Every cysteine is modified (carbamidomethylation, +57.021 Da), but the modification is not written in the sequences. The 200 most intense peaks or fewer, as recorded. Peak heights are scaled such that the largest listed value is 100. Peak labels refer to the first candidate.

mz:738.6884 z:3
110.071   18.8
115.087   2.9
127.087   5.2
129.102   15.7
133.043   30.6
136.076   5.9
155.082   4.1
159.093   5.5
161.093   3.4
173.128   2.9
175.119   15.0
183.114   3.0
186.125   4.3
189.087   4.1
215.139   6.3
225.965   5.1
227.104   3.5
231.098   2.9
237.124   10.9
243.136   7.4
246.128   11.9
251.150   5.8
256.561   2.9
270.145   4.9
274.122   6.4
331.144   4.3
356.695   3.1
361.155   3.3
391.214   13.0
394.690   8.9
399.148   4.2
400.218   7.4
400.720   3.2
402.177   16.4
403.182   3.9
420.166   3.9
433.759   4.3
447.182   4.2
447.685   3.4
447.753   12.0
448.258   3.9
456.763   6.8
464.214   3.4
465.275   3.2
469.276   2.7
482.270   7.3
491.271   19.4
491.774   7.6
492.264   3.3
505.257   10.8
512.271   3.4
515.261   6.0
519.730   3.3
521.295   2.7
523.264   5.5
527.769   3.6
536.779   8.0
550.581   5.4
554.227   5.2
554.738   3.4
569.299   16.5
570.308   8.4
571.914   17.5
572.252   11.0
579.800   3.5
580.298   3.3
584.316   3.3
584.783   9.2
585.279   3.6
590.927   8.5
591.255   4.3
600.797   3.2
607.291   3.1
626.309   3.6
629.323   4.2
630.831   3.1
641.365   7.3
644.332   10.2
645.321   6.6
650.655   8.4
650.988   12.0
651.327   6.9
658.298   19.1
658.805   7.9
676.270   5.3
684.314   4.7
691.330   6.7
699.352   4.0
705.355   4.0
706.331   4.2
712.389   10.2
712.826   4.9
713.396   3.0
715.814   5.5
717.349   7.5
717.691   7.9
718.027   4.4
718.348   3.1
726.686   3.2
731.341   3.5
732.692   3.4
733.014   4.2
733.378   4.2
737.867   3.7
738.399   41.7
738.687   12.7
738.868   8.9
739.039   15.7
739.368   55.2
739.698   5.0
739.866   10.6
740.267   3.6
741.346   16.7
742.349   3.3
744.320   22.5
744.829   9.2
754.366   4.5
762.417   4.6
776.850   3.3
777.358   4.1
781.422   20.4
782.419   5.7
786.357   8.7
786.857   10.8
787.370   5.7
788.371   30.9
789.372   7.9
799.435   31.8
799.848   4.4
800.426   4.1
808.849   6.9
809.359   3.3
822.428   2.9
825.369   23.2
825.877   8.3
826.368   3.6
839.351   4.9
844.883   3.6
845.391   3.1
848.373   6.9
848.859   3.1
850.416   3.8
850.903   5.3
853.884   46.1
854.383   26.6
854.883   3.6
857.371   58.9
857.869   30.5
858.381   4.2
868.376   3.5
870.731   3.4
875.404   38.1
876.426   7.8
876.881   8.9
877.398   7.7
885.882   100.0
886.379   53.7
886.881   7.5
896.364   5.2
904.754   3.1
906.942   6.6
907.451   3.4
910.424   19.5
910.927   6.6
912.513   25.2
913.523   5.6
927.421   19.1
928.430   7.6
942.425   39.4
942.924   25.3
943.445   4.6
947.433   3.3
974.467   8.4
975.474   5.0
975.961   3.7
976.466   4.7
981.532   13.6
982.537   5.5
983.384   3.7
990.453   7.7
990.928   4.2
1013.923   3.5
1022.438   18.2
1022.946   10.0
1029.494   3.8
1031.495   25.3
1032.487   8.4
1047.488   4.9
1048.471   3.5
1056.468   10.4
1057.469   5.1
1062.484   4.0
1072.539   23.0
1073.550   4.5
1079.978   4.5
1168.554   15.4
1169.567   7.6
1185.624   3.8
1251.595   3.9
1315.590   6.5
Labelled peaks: y1 +R 175.12, y4 +HWA 569.30, y5 +N(+0.98) 684.31, y6 +G 741.35, y7 +W 927.42, y7²⁺ 464.21, y8 +E 1056.47, y13²⁺ 786.36, y14²⁺ +K 850.42, y15²⁺ +L 906.94, y16³⁺ +H 650.66, b3 +TYH 402.18, b4 +L 515.26, b9²⁺ 523.26, b10²⁺ +I 579.80, b11²⁺ +E 644.33, y8-H2O²⁺ 519.73, y13-H2O²⁺ 777.36, b16-H2O²⁺ 975.96, a2 237.12, precursor-H2O³⁺ 732.69, precursor-NH3³⁺ 733.01, precursor³⁺ 738.69, immonium H 110.07, immonium Y 136.08, immonium W 159.09, b3+i 403.18, y4+i 570.31, b10²⁺+i 580.30, y16³⁺+i 650.99, y16³⁺+2i 651.33, y6+i 742.35, y13²⁺+i 786.86, y15²⁺+i 907.45, y7+i 928.43, b16-H2O²⁺+i 976.47, y8+i 1057.47
Likeliest peptide: TYHLKPGTM(+15.99)IEWGN(+0.98)HWAR (fair) or TYHLKP(+15.99)GTMIEWGN(+0.98)HWAR (speculative)
Observed mass: 2213.043 Da

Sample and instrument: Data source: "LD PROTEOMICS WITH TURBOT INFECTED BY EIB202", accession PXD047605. Species of origin: Scophthalmus maximus. The sample: material: liver lipid droplets; time: 48 hours post-injection; treatment: PBS injection (control). The proteins were cleaved with trypsin. Instrument used: Q Exactive HF. Fragmentation used: HCD.